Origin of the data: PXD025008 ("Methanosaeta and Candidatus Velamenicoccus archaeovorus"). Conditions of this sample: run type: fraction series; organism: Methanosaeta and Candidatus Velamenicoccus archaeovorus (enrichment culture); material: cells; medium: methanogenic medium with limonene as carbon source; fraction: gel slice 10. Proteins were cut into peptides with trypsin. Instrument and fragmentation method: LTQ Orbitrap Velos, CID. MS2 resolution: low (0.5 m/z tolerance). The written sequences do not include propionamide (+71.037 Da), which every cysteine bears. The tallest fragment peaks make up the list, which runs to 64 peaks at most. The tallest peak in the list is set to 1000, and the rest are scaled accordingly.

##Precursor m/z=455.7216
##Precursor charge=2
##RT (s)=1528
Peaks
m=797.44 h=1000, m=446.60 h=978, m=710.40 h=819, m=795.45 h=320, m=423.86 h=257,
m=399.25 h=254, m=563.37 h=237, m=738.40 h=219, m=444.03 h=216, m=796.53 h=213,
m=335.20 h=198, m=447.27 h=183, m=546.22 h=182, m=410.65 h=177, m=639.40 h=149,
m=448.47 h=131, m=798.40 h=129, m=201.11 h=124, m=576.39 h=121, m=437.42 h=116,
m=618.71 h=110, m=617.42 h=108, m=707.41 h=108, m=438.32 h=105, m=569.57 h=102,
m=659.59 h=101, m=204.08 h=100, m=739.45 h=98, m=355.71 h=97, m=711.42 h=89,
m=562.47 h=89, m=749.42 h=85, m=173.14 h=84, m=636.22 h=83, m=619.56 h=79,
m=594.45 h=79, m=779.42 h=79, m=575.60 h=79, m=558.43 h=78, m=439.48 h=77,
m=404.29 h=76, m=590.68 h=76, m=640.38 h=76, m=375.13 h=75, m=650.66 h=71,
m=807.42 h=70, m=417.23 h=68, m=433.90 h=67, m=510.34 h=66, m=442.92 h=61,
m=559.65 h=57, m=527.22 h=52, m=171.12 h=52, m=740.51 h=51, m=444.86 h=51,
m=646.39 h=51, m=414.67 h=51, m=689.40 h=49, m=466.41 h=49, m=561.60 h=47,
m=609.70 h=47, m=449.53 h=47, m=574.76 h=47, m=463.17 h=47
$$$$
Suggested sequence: ISM(+15.99)DIMGK, probability 0.99
Monoisotopic mass: 909.4300 Da | Intensity explained: 50% | Bonds covered: 6 of 7 | Residues whose order the peaks leave open: G7-K8
What each peak is:
* 797.44 = y7
* 446.60 = precursor-H2O++
* 710.40 = y6
* 399.25 = y7++
* 563.37 = y5
* 335.20 = y3
* 798.40 = y7 isotope
* 201.11 = b2
* 576.39 = b5
* 707.41 = b6
* 204.08 = y2
* 355.71 = y6++
* 711.42 = y6 isotope
* 173.14 = a2
* 779.42 = y7-H2O
* 558.43 = b5-H2O
* 689.40 = b6-H2O
* 463.17 = b4